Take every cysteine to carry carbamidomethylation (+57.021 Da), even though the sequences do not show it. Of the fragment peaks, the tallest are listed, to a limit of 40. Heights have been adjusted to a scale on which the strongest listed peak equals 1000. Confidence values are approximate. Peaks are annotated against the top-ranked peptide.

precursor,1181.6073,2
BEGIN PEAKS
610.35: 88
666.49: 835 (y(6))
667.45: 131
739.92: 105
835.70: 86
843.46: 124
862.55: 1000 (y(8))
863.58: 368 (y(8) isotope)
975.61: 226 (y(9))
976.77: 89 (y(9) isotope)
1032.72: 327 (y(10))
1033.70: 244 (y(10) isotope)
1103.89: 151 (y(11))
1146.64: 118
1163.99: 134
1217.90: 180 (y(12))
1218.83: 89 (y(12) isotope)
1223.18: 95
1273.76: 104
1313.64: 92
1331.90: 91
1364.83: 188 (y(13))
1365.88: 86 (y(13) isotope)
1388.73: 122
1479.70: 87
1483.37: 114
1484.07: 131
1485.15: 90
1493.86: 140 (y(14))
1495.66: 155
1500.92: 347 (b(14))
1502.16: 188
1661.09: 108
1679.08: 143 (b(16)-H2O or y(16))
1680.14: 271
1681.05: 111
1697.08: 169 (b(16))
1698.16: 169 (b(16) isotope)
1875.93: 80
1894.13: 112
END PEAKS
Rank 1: LQVETLNAEFNAGLPVPVQHAD
Match confidence: fairly confident
Other possibilities: n/a
Calculated mass: 2361.1965 Da
Matched intensity: 63%
Cleavages seen: 8 of 21
Protein: Chorismate mutase, putative (ACA1_069820, L8HDT6)
Position in protein: 174-195
Taxon: Acanthamoeba castellanii
Neutral mass: 2361.200 Da
Order not shown by the fragments: L1-A8, P15-V16, P17-D22

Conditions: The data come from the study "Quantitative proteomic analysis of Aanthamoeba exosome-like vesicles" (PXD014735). Sample source (organism): Acanthamoeba castellanii. EVs isolated from cell-free PYG culture medium by centrifugation and exosome isolation reagent; 10 µg protein reduced, alkylated, trypsin digested in solution, desalted; nanoLC-LTQ-Orbitrap, CID, label-free. Enzyme used for proteolysis: trypsin. MS instrument: LTQ Orbitrap | fragmentation: CID. Fragment tolerance: 0.5 m/z.